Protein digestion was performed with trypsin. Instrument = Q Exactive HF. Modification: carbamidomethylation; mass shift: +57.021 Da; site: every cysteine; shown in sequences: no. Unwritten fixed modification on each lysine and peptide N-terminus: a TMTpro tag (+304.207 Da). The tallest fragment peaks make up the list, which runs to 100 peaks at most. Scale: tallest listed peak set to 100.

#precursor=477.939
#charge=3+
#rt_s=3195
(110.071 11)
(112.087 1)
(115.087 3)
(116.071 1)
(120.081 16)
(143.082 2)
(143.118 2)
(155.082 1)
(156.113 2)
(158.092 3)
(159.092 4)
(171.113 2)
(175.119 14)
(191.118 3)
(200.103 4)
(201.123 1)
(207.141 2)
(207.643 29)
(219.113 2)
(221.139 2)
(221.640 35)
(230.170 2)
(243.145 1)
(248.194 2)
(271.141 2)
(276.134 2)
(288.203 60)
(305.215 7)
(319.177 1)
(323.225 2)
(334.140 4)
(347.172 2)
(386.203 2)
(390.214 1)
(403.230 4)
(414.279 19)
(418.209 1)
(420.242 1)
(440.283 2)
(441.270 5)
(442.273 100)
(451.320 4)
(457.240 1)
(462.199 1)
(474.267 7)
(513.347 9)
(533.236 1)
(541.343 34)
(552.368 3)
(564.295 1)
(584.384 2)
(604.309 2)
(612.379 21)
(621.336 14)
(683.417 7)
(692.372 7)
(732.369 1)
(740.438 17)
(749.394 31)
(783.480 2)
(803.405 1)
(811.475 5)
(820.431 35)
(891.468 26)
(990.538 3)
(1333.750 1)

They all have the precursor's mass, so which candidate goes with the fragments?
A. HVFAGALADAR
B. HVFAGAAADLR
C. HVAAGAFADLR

The answer is HVAAGAFADLR, option C. b and y ions matched: 6 for A, 9 for B and 17 for C.

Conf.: 99%
Peak labels: 110.071 immonium H, 112.087 immonium R-NH3, 115.087 internal AA-CO, 120.081 immonium F, 143.082 internal AA, 143.118 internal VA-CO, 158.092 y1-NH3, 171.113 internal VA, 175.119 y1, 191.118 internal AF-CO, 200.103 internal AAG, 219.113 internal AF, 221.640 b1^2+, 271.141 internal AAGA, 276.134 internal GAF, 288.203 y2, 305.215 whole tag, 334.140 internal FAD, 347.172 internal AGAF, 386.203 y3-NH3, 403.230 y3, 414.279 a1, 442.273 b1, 457.240 y4-NH3, 474.267 y4, 513.347 a2, 541.343 b2, 584.384 a3, 604.309 y5-NH3, 612.379 b3, 621.336 y5, 683.417 b4, 692.372 y6, 732.369 y7-NH3, 740.438 b5, 749.394 y7, 783.480 a6, 803.405 y8-NH3, 811.475 b6, 820.431 y8, 891.468 y9, 990.538 y10